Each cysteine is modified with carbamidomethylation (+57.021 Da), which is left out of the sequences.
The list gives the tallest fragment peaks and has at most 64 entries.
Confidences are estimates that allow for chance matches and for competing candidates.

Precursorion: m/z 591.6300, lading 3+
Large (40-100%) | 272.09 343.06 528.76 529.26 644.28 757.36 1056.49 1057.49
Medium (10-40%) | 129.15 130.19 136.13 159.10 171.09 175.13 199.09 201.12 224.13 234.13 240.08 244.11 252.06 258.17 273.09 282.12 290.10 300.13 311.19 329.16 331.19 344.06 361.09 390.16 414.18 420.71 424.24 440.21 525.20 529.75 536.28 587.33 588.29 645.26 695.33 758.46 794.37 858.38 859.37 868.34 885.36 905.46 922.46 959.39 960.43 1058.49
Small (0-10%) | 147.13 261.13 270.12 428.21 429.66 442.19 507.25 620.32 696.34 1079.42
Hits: {"ECAVTGVPTTIGFHQR": 0.99}
Modifications: only the fixed ones; Formula: C76H121N23O24S; Monoisotopic mass: 1771.8676 Da; Mass error: +0.3 ppm; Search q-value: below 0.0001; Source protein: Biotin carboxylase (Tery_3707, Q10YA8); Position in protein: 410-425; Precursor neutral mass: 1771.868 Da
Peak assignments: 175.13 (y1); 440.21 (y3); 587.33 (y4); 644.28 (y5); 757.36 (y6); 858.38 (y7); 429.66 (y7++); 959.39 (y8); 1056.49 (y9); 529.26 (y9++); 290.10 (b2); 361.09 (b3); 343.06 (b3-H2O); 758.46 (y6 isotope); 1057.49 (y9 isotope)

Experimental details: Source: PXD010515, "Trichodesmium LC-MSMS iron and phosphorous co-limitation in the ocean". The specimen is from Trichodesmium erythraeum IMS101. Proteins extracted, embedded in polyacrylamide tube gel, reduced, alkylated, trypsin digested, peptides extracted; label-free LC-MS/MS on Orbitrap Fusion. Proteins were proteolysed with trypsin. Measured on Orbitrap Fusion. Fragments were measured at unit resolution, so match them within 0.5 m/z.